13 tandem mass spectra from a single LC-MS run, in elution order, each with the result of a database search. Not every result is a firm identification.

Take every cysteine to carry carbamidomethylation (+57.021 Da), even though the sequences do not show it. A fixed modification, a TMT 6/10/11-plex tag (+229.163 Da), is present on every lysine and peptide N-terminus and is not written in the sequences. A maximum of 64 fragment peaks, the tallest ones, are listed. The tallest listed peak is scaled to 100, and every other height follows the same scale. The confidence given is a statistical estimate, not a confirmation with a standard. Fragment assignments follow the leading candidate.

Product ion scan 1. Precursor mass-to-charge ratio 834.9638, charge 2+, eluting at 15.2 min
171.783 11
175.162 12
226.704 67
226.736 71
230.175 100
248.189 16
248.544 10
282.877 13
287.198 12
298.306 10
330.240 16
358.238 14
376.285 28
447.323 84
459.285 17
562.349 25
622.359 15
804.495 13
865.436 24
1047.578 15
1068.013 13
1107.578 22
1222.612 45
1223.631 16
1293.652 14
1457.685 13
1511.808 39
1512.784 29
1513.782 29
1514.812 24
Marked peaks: [(376.29, "y1"), (447.32, "y2"), (562.35, "y3"), (804.50, "y5"), (1047.58, "y8"), (287.20, "b1"), (358.24, "b2"), (459.29, "b3"), (622.36, "b4"), (865.44, "b7"), (1107.58, "b9"), (1222.61, "b10"), (1293.65, "b11"), (330.24, "a2"), (230.18, "tag ion"), (1223.63, "b10 13C")]
Top candidate: GATYGGELEDAK (0.99)
Chemical formula: C67[13C]8H119N15[15N]2O25 | Calculated monoisotopic mass: 1667.8772 Da | Bonds covered: 8 of 11 | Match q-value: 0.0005 | Precursor neutral mass: 1667.913 Da | Cleavage: one end was not made by the enzyme

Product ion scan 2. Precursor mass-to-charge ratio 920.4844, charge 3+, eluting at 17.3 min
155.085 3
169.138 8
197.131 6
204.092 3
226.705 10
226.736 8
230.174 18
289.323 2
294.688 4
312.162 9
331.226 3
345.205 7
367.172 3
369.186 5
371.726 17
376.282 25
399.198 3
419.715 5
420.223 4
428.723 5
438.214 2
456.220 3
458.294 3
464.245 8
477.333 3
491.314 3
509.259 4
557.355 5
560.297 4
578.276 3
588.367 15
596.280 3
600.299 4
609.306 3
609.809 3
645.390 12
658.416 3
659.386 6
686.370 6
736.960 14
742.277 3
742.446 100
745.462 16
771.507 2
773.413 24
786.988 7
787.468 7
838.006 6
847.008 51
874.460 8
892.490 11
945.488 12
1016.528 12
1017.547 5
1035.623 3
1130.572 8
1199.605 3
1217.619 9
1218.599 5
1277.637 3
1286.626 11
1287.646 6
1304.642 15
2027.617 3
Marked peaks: [(376.28, "y1"), (491.31, "y2"), (588.37, "y3"), (294.69, "y3²⁺"), (645.39, "y4"), (742.45, "y5"), (371.73, "y5²⁺"), (331.23, "b1"), (686.37, "b4"), (874.46, "b6"), (945.49, "b7"), (1016.53, "b8"), (1130.57, "b9"), (1217.62, "b10"), (1304.64, "b11"), (1199.61, "b10-H2O"), (1286.63, "b11-H2O"), (155.09, "internal PG"), (169.14, "internal PV-CO"), (197.13, "internal PV"), (312.16, "internal PVD"), (367.17, "internal PGPD"), (369.19, "internal PVDG"), (399.20, "internal SPVD"), (456.22, "internal PVDGS"), (230.17, "tag ion"), (1017.55, "b8 13C"), (1287.65, "b11-H2O 13C")]
Top candidate: TPEETSAANSSPVDGSASVPGPDK at M+1 (0.99)
Chemical formula: C110[13C]8H190N28[15N]2O45 | Calculated monoisotopic mass: 2757.3710 Da | Bonds covered: 13 of 23 | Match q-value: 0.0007 | Precursor neutral mass: 2758.431 Da (M+1 peak)

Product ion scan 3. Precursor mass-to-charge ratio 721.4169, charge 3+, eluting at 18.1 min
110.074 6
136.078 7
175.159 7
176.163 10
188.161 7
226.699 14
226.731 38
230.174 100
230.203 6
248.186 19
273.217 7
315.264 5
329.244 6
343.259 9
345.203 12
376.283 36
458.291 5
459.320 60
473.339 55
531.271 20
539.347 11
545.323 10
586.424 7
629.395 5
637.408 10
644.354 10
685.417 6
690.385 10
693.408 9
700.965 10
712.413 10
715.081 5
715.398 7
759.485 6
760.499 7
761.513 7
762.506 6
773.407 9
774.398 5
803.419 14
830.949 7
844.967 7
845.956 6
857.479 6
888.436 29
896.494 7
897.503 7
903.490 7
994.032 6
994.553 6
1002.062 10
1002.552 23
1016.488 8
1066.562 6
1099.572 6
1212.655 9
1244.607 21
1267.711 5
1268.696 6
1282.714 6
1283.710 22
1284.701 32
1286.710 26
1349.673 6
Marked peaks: [(376.28, "y1"), (473.34, "y2"), (459.32, "y4²⁺"), (637.41, "y7²⁺"), (345.20, "b1"), (531.27, "b3"), (644.35, "b4"), (773.41, "b5"), (888.44, "b6"), (1016.49, "b7"), (1244.61, "b9"), (844.97, "b11²⁺"), (715.08, "parent-H2O³⁺"), (715.40, "parent-NH3³⁺"), (230.17, "tag ion"), (774.40, "b5 13C")]
Top candidate: DGEIEDQLDSKPK at M+1 (0.99)
Chemical formula: C85[13C]12H160N19[15N]3O32 | Calculated monoisotopic mass: 2160.1883 Da | Bonds covered: 9 of 12 | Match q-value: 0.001 | Precursor neutral mass: 2161.229 Da (M+1 peak)

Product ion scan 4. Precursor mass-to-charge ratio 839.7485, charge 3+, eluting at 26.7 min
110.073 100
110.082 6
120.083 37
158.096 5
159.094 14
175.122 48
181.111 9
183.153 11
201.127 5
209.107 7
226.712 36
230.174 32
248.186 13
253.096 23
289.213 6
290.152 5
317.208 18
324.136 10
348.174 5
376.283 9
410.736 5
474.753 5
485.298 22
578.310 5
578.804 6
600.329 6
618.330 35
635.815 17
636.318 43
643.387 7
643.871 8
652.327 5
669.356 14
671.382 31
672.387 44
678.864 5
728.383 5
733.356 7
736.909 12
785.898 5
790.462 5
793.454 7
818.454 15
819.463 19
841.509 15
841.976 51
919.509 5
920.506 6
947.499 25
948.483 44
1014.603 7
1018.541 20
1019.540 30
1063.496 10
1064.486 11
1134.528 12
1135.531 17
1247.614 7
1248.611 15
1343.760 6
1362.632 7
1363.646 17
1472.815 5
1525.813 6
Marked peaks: [(175.12, "y1"), (290.15, "y2"), (618.33, "y6"), (733.36, "y7"), (1063.50, "y10"), (1134.53, "y11"), (1247.61, "y12"), (1362.63, "y13"), (317.21, "b1"), (485.30, "b3"), (671.38, "b4"), (818.45, "b5"), (947.50, "b6"), (1018.54, "b7"), (578.31, "b8²⁺"), (635.82, "b9²⁺"), (158.10, "y1-NH3"), (600.33, "y6-H2O"), (289.21, "a1"), (643.39, "a4"), (790.46, "a5"), (919.51, "a6"), (181.11, "internal AH-CO"), (201.13, "internal SI"), (209.11, "internal AH"), (253.10, "internal HD"), (324.14, "internal AHD"), (110.07, "Imm-H"), (120.08, "Imm-F"), (159.09, "Imm-W"), (230.17, "tag ion"), (578.80, "b8²⁺ 13C"), (920.51, "a6 13C"), (1064.49, "y10 13C")]
Top candidate: SPAWFEAHDLADSQDGASIDR (0.99)
Chemical formula: C106[13C]4H162N29[15N]O38 | Calculated monoisotopic mass: 2516.1771 Da | Bonds covered: 14 of 20 | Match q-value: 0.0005 | Precursor neutral mass: 2516.224 Da | Cleavage: one end was not made by the enzyme

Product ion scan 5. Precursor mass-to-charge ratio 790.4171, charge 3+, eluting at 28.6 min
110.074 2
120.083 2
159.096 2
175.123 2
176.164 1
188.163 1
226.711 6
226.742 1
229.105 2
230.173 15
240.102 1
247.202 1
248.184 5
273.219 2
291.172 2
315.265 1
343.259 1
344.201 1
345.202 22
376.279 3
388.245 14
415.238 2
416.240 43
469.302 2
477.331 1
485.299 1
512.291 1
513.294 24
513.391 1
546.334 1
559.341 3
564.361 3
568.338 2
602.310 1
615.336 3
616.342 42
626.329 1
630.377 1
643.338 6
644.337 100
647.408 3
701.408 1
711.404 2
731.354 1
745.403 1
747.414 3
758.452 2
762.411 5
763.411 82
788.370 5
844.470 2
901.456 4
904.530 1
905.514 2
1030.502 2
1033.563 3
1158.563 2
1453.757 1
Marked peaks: [(376.28, "y1"), (477.33, "y2"), (564.36, "y3"), (711.40, "y4"), (602.31, "b3"), (731.35, "b4"), (788.37, "b5"), (901.46, "b6"), (1030.50, "b7"), (1158.56, "b8"), (647.41, "y4-CH4SO"), (904.53, "y7-CH4SO"), (230.17, "tag ion")]
Top candidate: EQDEGLEQLEGTVM[Oxidation]STK at M+1 (0.90)
Chemical formula: C93[13C]8H168N22[15N]2O38S | Calculated monoisotopic mass: 2367.1881 Da | Bonds covered: 10 of 16 | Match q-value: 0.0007 | Precursor neutral mass: 2368.229 Da (M+1 peak)

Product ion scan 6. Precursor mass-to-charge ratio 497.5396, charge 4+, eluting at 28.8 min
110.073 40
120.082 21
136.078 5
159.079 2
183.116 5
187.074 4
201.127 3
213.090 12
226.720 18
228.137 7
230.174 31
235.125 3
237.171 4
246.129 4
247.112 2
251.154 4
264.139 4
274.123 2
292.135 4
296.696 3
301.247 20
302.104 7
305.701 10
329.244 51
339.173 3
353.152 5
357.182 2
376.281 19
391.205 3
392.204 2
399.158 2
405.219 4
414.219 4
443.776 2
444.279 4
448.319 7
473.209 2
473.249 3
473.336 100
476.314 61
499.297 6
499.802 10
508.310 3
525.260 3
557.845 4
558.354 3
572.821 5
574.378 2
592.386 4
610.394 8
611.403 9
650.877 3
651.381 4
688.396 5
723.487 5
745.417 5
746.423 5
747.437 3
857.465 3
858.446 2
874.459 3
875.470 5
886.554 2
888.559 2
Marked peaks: [(376.28, "y1"), (473.34, "y2"), (237.17, "y2²⁺"), (610.39, "y3"), (305.70, "y3²⁺"), (723.49, "y4"), (886.55, "y5"), (443.78, "y5²⁺"), (329.24, "b1"), (476.31, "b2"), (688.40, "b4"), (745.42, "b5"), (874.46, "b6"), (592.39, "y3-H2O"), (499.30, "y6-NH3²⁺"), (301.25, "a1"), (448.32, "a2"), (159.08, "internal GE-CO"), (187.07, "internal GE"), (213.09, "internal PN[Deamidated]"), (228.14, "internal VQ"), (235.13, "internal HP"), (251.15, "internal LH"), (264.14, "internal QY-CO"), (292.14, "internal QY"), (302.10, "internal N[Deamidated]GE"), (339.17, "internal EVQ-H2O"), (357.18, "internal EVQ"), (391.21, "internal VQY"), (399.16, "internal PN[Deamidated]GE"), (405.22, "internal QYL"), (414.22, "internal YLH"), (110.07, "Imm-H"), (120.08, "Imm-F"), (136.08, "Imm-Y"), (230.17, "tag ion")]
Top candidate: VFPN[Deamidated]GEVQYLHPK (0.99)
Chemical formula: C88[13C]8H145N19[15N]2O24 | Calculated monoisotopic mass: 1986.0980 Da | Bonds covered: 10 of 12 | Precursor neutral mass: 1986.129 Da

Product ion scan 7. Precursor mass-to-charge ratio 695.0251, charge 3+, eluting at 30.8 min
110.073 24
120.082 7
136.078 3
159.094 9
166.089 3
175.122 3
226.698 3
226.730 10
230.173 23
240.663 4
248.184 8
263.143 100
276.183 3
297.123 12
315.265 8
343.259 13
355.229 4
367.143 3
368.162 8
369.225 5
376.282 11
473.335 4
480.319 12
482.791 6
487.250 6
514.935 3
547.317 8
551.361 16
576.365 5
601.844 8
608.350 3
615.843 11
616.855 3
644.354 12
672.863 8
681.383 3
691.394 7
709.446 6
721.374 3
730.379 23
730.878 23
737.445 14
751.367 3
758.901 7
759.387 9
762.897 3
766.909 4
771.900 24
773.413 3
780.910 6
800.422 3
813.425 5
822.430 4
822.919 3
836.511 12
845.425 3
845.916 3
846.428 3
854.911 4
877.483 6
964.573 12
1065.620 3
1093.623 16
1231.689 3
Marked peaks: [(166.09, "y1"), (263.14, "y2"), (343.26, "b1"), (480.32, "b2"), (240.66, "b2²⁺"), (551.36, "b3"), (276.18, "b3²⁺"), (737.45, "b4"), (369.23, "b4²⁺"), (836.51, "b5"), (964.57, "b6"), (482.79, "b6²⁺"), (1093.62, "b7"), (547.32, "b7²⁺"), (615.84, "b8²⁺"), (644.35, "b9²⁺"), (672.86, "b10²⁺"), (730.38, "b11²⁺"), (780.91, "b12²⁺"), (721.37, "b11-H2O²⁺"), (771.90, "b12-H2O²⁺"), (845.43, "b13-H2O²⁺"), (845.92, "b13-NH3²⁺"), (315.27, "a1"), (709.45, "a4"), (1065.62, "a7"), (367.14, "internal HGGD"), (110.07, "Imm-H"), (120.08, "Imm-F"), (159.09, "Imm-W"), (230.17, "tag ion"), (730.88, "b11²⁺ 13C"), (846.43, "b13-NH3²⁺ 13C")]
Top candidate: IHAWVQEHGGDTM[Oxidation]IPF (0.99)
Chemical formula: C92[13C]4H140N23[15N]O26S | Calculated monoisotopic mass: 2082.0196 Da | Bonds covered: 14 of 15 | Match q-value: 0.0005 | Precursor neutral mass: 2082.053 Da | Cleavage: one end was not made by the enzyme

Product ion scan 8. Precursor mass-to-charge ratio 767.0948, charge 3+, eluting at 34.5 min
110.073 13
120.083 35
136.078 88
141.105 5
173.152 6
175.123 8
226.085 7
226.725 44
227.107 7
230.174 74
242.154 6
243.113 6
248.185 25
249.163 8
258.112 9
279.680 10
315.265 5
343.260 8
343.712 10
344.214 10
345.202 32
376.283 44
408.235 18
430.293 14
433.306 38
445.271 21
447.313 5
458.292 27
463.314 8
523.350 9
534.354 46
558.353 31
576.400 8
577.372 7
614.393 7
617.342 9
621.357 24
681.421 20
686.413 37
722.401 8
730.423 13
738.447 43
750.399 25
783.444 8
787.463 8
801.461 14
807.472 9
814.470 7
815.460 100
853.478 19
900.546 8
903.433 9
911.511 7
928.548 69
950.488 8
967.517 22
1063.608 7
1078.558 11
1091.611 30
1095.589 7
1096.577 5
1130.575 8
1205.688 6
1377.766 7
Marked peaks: [(376.28, "y1"), (433.31, "y2"), (534.35, "y3"), (681.42, "y4"), (738.45, "y5"), (853.48, "y6"), (967.52, "y7"), (1095.59, "y8"), (344.21, "b1"), (445.27, "b2"), (558.35, "b3"), (686.41, "b4"), (815.46, "b5"), (928.55, "b6"), (1091.61, "b7"), (950.49, "y7-NH3"), (1078.56, "y8-NH3"), (911.51, "b6-NH3"), (787.46, "a5"), (900.55, "a6"), (1063.61, "a7"), (242.15, "internal LQ"), (243.11, "internal QN"), (258.11, "internal QE"), (120.08, "Imm-F"), (136.08, "Imm-Y"), (230.17, "tag ion"), (1096.58, "y8 13C")]
Top candidate: NTLQELYLQNN[Deamidated]GFTGK (0.99)
Chemical formula: C97[13C]8H165N23[15N]2O32 | Calculated monoisotopic mass: 2298.2262 Da | Bonds covered: 15 of 15 | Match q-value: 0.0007 | Precursor neutral mass: 2298.263 Da

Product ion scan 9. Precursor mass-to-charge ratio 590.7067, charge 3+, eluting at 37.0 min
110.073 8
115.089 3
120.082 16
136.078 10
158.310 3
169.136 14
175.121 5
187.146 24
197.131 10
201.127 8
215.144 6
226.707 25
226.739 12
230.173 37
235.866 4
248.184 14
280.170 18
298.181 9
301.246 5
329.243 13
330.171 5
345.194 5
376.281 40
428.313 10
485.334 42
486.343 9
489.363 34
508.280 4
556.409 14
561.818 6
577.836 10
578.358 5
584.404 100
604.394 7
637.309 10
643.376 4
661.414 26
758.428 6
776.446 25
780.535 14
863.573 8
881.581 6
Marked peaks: [(376.28, "y1"), (489.36, "y2"), (604.39, "y3"), (661.41, "y4"), (776.45, "y5"), (329.24, "b1"), (428.31, "b2"), (485.33, "b3"), (584.40, "b4"), (780.54, "b6"), (881.58, "b7"), (758.43, "y5-H2O"), (863.57, "b7-H2O"), (301.25, "a1"), (556.41, "a4"), (169.14, "internal VP-CO"), (187.15, "internal TI-CO"), (197.13, "internal VP"), (201.13, "internal VT"), (215.14, "internal TI"), (280.17, "internal PVT-H2O"), (298.18, "internal PVT"), (330.17, "internal TIN[Deamidated]"), (230.17, "tag ion"), (486.34, "b3 13C")]
Top candidate: VVGVPVTIN[Deamidated]GDLK (0.90)
Chemical formula: C75[13C]8H142N16[15N]2O23 | Calculated monoisotopic mass: 1769.0704 Da | Bonds covered: 11 of 12 | Precursor neutral mass: 1769.098 Da

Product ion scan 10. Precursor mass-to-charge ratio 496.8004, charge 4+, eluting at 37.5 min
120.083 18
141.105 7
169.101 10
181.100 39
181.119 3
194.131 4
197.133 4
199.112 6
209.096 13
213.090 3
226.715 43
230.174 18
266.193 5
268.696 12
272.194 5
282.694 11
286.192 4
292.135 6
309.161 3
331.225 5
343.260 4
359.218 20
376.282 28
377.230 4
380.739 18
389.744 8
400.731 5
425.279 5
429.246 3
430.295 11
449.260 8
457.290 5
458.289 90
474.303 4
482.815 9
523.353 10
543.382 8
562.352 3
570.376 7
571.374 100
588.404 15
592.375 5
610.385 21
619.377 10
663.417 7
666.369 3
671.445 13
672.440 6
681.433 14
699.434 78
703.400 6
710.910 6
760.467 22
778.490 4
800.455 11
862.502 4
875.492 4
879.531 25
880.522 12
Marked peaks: -
Top candidate: unknown
Precursor neutral mass: 1983.172 Da

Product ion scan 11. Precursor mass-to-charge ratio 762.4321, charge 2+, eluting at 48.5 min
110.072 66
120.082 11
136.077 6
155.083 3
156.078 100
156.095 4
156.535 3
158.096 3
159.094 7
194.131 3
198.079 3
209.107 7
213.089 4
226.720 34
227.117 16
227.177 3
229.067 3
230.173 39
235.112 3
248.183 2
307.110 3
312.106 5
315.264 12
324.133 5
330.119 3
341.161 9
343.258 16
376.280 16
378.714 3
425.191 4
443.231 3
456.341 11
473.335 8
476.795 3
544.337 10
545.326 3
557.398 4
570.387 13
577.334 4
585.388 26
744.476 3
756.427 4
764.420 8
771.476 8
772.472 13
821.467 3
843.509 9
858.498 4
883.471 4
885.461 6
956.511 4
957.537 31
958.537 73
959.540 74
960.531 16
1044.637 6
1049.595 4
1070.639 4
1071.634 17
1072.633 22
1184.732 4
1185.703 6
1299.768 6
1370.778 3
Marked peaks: [(156.08, "y1"), (227.12, "y2"), (341.16, "y3"), (343.26, "b1"), (456.34, "b2"), (585.39, "b3"), (771.48, "b4"), (957.54, "b6"), (209.11, "y2-H2O"), (324.13, "y3-NH3"), (315.26, "a1"), (557.40, "a3"), (110.07, "Imm-H"), (159.09, "Imm-W"), (230.17, "tag ion")]
Top candidate: ILEWADIINAH (0.99)
Chemical formula: C68[13C]4H111N16[15N]O19 | Calculated monoisotopic mass: 1522.8347 Da | Bonds covered: 8 of 10 | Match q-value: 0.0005 | Precursor neutral mass: 1522.850 Da | Cleavage: one end was not made by the enzyme

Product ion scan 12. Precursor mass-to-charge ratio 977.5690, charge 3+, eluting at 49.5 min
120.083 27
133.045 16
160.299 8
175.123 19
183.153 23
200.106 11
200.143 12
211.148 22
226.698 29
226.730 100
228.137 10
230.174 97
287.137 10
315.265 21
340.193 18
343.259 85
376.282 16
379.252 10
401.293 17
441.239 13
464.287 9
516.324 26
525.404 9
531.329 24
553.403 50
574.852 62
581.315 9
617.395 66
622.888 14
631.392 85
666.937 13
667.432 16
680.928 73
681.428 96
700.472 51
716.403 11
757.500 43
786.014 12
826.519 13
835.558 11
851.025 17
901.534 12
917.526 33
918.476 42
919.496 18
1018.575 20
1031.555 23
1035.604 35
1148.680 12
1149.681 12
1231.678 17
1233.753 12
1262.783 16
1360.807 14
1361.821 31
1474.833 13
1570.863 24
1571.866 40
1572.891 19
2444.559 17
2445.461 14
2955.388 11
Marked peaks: [(175.12, "y1"), (401.29, "y3"), (516.32, "y4"), (918.48, "y8"), (1031.56, "y9"), (1231.68, "y11"), (1570.86, "y14"), (835.56, "b3"), (531.33, "b5²⁺"), (1148.68, "b6"), (574.85, "b6²⁺"), (631.39, "b7²⁺"), (680.93, "b8²⁺"), (622.89, "b7-NH3²⁺"), (340.19, "internal PLE"), (441.24, "internal PLET"), (120.08, "Imm-F"), (230.17, "tag ion"), (681.43, "b8²⁺ 13C"), (1149.68, "b6 13C"), (1571.87, "y14 13C"), (1572.89, "y14 13C2")]
Top candidate: FTKPESIVPLETVLTADDDIIR (0.99)
Chemical formula: C127[13C]8H222N28[15N]2O41 | Calculated monoisotopic mass: 2929.6418 Da | Bonds covered: 11 of 21 | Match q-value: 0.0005 | Precursor neutral mass: 2929.685 Da | Cleavage: one end was not made by the enzyme

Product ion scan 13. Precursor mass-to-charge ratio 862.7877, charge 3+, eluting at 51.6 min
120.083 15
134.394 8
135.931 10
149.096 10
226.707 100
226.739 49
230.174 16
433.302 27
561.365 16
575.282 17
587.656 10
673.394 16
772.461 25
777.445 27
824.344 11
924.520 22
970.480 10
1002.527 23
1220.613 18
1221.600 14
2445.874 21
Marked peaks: [(433.30, "y2"), (561.37, "y3"), (777.45, "y5"), (924.52, "y6"), (673.39, "b4"), (772.46, "b5"), (1002.53, "b7"), (1220.61, "b9"), (120.08, "Imm-F"), (230.17, "tag ion"), (1221.60, "b9 13C")]
Top candidate: LSWGVDDM[Oxidation]ALESLFSEQGK (0.90)
Chemical formula: C109[13C]8H182N24[15N]2O37S | Calculated monoisotopic mass: 2585.3089 Da | Bonds covered: 8 of 18 | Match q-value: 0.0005 | Precursor neutral mass: 2585.341 Da | Cleavage: one end was not made by the enzyme

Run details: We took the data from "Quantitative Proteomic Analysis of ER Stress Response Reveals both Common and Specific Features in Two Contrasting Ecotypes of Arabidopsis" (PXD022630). The sample under study is from Arabidopsis thaliana. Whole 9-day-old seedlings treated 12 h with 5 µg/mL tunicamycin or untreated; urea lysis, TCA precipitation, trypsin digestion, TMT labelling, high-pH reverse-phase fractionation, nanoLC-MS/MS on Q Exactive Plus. Protease used: trypsin. These are HCD spectra.